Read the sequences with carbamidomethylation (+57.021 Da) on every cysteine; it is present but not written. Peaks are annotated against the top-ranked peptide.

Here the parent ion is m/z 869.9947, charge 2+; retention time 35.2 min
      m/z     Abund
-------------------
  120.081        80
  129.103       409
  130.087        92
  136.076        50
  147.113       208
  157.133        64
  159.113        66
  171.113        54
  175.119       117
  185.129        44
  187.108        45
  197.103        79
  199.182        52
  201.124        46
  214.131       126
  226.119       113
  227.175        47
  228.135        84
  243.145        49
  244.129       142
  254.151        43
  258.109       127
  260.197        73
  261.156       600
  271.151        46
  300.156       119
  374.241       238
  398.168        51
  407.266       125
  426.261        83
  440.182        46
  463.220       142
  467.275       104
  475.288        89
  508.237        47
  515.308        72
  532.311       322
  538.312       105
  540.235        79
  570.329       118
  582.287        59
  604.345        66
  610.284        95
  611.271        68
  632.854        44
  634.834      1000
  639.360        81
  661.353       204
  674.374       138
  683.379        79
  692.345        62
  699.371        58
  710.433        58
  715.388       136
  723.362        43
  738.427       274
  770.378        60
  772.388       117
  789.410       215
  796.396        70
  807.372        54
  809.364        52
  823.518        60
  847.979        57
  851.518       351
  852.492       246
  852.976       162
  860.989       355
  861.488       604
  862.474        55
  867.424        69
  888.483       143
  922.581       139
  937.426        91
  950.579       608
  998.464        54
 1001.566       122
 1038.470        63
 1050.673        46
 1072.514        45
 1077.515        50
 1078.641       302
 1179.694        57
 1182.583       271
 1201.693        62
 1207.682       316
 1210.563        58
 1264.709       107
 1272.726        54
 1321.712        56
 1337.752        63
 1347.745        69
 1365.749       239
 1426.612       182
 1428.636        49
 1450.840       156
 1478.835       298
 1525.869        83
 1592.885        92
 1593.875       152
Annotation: 147.113 [y1] | 261.156 [y2] | 374.241 [y3] | 475.288 [y4] | 532.311 [y5] | 661.353 [y6] | 789.410 [y7] | 888.483 [y8] | 1001.566 [y9] | 1201.693 [y11] | 1272.726 [y12] | 1525.869 [y15] | 214.131 [b2] | 271.151 [b3] | 467.275 [b5] | 538.312 [b6] | 639.360 [b7] | 738.427 [b8] | 851.518 [b9] | 426.261 [b9(2+)] | 950.579 [b10] | 1078.641 [b11] | 1207.682 [b12] | 604.345 [b12(2+)] | 1264.709 [b13] | 632.854 [b13(2+)] | 1365.749 [b14] | 683.379 [b14(2+)] | 1478.835 [b15] | 1592.885 [b16] | 129.103 [y1-H2O] | 130.087 [y1-NH3] | 243.145 [y2-H2O] | 244.129 [y2-NH3] | 772.388 [y7-NH3] | 1450.840 [y14-H2O] | 197.103 [b2-NH3] | 1347.745 [b14-H2O] | 674.374 [b14-H2O(2+)] | 710.433 [a8] | 823.518 [a9] | 922.581 [a10] | 1179.694 [a12] | 1337.752 [a14] | 860.989 [precursor-H2O(2+)] | 861.488 [precursor-NH3(2+)] | 171.113 [internal VA] | 201.124 [internal TV] | 228.135 [internal VQ] | 254.151 [internal GPV] | 258.109 [internal QE] | 1593.875 [b16 13C]
Assignment: GRGPVATVLVQEGTLNK
Confidence in the match: 0.99
Modifications: none; Molecular formula: C75H131N23O24; Precursor mass error: +0.6 ppm; Backbone bonds with an ion: 14 of 16; Observed mass: 1737.975 Da

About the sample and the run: Taxon: Photorhabdus laumondii. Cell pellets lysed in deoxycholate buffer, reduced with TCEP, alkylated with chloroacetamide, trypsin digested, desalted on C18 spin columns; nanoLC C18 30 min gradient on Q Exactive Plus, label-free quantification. Proteolytic enzyme: trypsin.